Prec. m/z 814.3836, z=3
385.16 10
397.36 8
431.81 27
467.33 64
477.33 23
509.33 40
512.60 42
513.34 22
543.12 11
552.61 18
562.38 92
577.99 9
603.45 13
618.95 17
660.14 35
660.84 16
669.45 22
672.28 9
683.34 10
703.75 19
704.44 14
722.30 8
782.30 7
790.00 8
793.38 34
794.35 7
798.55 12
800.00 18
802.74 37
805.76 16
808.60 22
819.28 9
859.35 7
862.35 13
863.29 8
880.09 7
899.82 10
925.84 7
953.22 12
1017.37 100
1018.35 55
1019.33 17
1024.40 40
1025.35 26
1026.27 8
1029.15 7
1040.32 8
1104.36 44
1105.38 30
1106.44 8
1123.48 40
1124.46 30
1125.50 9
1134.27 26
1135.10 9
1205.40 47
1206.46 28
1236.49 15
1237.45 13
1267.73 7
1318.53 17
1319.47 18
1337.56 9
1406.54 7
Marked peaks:
  543.12 y4
  672.28 y5
  819.28 y6
  1017.37 y8
  509.33 y8++
  1104.36 y9
  552.61 y9++
  1205.40 y10
  603.45 y10++
  1318.53 y11
  722.30 b4
  793.38 b5
  953.22 b6
  477.33 b6++
  1024.40 b7
  1123.48 b8
  562.38 b8++
  1236.49 b9
  618.95 b9++
  1337.56 b10
  669.45 b10++
  1134.27 b18++
  1406.54 b11-H2O
  703.75 b11-H2O++
  802.74 b13-H2O++
  660.14 y11++ or y17+++
  808.60 precursor-H2O+++
  794.35 b5 13C
  1018.35 y8 13C
  1025.35 b7 13C
  1105.38 y9 13C
  1124.46 b8 13C
  1206.46 y10 13C
  1237.45 b9 13C
What it could be:
- (tmt)-FSEEAC(cam)AVLTSPTFEAC(cam)HR | 0.99
Mods: a TMT 6/10/11-plex tag on the N-terminus, carbamidomethylation on C6 and carbamidomethylation on C17 | Molecular formula: C102[13C]4H162N27[15N]O34S2 | Calculated mass: 2440.1354 Da | Intensity explained: 69% | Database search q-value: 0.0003 | Precursor neutral mass: 2440.129 Da

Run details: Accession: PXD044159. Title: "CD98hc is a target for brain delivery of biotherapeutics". organism=Homo sapiens. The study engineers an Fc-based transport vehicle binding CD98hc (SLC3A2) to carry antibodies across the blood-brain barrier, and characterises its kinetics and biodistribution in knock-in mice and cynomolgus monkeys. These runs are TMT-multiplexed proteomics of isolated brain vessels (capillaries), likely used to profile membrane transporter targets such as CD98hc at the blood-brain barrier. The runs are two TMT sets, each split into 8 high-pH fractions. Digestion enzyme: trypsin. Instrument: Orbitrap Fusion (fragmentation by CID). Fragment m/z values are accurate only to about 0.5.